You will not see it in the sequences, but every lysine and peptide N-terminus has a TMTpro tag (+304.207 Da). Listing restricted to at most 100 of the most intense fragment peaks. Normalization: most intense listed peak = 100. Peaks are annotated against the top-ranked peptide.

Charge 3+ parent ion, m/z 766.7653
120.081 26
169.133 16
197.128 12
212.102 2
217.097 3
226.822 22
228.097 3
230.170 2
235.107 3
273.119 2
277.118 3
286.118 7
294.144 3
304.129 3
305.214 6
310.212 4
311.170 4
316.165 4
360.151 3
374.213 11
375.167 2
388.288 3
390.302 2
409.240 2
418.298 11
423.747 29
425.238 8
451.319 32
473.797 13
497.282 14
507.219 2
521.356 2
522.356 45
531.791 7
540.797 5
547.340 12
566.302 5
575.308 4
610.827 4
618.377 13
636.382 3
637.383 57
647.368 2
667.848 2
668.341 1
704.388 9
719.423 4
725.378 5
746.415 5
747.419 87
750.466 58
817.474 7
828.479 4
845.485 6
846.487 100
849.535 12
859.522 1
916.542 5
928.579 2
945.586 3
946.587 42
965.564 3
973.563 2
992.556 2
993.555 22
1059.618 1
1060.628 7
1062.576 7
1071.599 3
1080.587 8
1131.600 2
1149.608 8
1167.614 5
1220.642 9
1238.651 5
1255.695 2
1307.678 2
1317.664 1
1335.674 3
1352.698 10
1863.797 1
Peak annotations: 846.487: b(5) | 747.419: b(4) | 750.466: y(4) | 637.383: y(3) | 522.356: y(2) | 946.587: y(6) | 451.319: y(1) | 120.081: immonium F | 993.555: b(6) | 169.133: int PV-CO | 618.377: b(3) | 473.797: y(6)^2+ | 849.535: y(5) | 547.340: b(2) | 197.128: int PV | 418.298: b(1) | 1352.698: b(10) | 1220.642: b(9)-H2O | 425.238: int PVLD | 1149.608: b(8)-H2O | 1080.587: b(7) | 1060.628: y(7) | 1062.576: b(7)-H2O | 305.214: whole tag | 1238.651: b(9) | 1167.614: b(8) | 310.212: int PVL | 719.423: a(4) | 311.170: int NPV | 828.479: b(5)-H2O | 360.151: int SSAN | 1335.674: b(10)-NH3 | 217.097: int FS-H2O | 965.564: a(6) | 235.107: int FS | 390.302: a(1) | 928.579: y(6)-H2O | 212.102: int NP | 273.119: int SAN
Peptide call: IEAEVFSSANPVLDAK
Reliability: 0.99
Other candidates: none close
PTMs: only the fixed ones
Molecular formula: C91[13C]14H170N20[15N]4O32
Error: -1.0 ppm
Share of listed intensity explained: 77%
Bond coverage: 15 of 15
From protein: Riboflavin biosynthesis protein RibD (ribD, Q6MHJ9)
Protein positions: 137-152
Taxon: Bdellovibrio bacteriovorus
Stretches of unproven order: none

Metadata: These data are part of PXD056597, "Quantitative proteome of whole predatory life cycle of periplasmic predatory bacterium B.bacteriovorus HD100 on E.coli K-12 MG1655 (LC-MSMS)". The material is from Bdellovibrio bacteriovorus HD100. Sample conditions: strain: HD100 and K-12 MG1655; material: cell pellet; genotype: wild type; medium: Ca/HEPES buffer. The protease used was trypsin. Recorded on Orbitrap Fusion Lumos.